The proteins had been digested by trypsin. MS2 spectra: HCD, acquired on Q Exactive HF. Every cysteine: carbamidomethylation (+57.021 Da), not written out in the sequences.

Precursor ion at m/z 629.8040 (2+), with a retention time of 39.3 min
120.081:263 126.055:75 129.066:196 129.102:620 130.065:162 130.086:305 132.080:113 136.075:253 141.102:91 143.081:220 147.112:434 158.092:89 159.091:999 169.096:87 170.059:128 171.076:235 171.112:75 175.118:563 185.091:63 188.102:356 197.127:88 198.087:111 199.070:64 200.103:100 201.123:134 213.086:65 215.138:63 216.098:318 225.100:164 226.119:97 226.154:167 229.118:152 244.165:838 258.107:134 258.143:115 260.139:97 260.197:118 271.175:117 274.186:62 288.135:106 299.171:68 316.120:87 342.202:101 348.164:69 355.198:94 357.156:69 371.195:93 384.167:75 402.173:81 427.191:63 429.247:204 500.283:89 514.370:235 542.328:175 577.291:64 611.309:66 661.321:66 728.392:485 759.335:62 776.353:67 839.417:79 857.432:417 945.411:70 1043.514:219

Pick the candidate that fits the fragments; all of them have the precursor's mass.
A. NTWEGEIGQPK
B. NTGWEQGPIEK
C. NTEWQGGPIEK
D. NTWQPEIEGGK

The answer is NTWEGEIGQPK, option A. The b and y ions that match come to 9 for A, 3 for B, 4 for C and 5 for D.

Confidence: secure, 99%
Fragment annotation: 129.102 y(1)-H2O | 130.086 y(1)-NH3 | 147.112 y(1) | 159.091 immonium W | 171.112 int. IG | 188.102 a(2) | 198.087 b(2)-H2O | 199.070 b(2)-NH3 | 216.098 b(2) | 226.119 int. QP | 226.154 y(2)-H2O | 244.165 y(2) | 260.139 int. TW-CO | 288.135 int. TW | 299.171 int. IGQ | 355.198 y(3)-NH3 | 384.167 b(3)-H2O | 402.173 b(3) | 429.247 y(4) | 542.328 y(5) | 728.392 y(7) | 839.417 y(8)-H2O | 857.432 y(8) | 1043.514 y(9)